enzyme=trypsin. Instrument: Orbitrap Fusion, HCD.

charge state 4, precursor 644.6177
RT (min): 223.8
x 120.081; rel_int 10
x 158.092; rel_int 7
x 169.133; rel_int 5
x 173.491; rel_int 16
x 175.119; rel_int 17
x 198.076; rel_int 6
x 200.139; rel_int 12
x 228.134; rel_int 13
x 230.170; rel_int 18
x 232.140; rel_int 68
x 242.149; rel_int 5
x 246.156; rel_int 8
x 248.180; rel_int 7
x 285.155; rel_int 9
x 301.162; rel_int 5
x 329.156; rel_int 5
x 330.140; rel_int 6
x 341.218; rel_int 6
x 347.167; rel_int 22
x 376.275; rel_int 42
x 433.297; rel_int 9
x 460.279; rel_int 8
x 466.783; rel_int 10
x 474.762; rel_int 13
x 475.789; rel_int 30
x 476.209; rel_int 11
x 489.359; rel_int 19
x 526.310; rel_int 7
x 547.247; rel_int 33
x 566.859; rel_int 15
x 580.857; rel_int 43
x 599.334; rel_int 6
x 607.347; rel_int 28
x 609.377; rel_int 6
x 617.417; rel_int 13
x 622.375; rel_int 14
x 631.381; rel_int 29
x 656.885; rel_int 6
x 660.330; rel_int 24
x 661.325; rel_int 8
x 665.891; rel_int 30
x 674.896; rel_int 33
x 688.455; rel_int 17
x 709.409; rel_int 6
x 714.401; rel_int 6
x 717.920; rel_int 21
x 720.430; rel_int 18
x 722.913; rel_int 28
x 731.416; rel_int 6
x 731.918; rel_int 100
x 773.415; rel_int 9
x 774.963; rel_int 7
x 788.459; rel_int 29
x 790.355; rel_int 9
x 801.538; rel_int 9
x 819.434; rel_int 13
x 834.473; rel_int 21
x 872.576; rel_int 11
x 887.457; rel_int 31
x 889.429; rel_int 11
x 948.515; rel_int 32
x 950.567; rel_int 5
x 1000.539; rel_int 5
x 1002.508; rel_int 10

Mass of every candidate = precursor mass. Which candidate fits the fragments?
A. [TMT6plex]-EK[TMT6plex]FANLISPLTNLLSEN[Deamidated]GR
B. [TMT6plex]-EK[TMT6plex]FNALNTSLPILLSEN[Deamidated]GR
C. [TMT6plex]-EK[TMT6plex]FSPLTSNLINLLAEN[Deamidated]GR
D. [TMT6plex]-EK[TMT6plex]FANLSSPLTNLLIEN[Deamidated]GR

Result: C, [TMT6plex]-EK[TMT6plex]FSPLTSNLINLLAEN[Deamidated]GR.

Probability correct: 0.99
Identified fragments: 120.08 = imm F; 158.09 = y1-NH3; 175.12 = y1; 200.14 = int NL-CO; 228.13 = int NL; 230.17 = cleaved tag; 232.14 = y2; 329.16 = y3-H2O; 330.14 = y3-NH3; 341.22 = int NLI; 347.17 = y3; 466.78 = b4-H2O^2; 475.79 = b4^2; 476.21 = y4; 547.25 = y5; 580.86 = b6^2; 622.38 = b7-H2O^2; 631.38 = b7^2; 660.33 = y6; 665.89 = b8-H2O^2; 674.90 = b8^2; 722.91 = b9-H2O^2; 731.92 = b9^2; 773.42 = y7; 788.46 = b10^2; 887.46 = y8; 950.57 = b4; 1000.54 = y9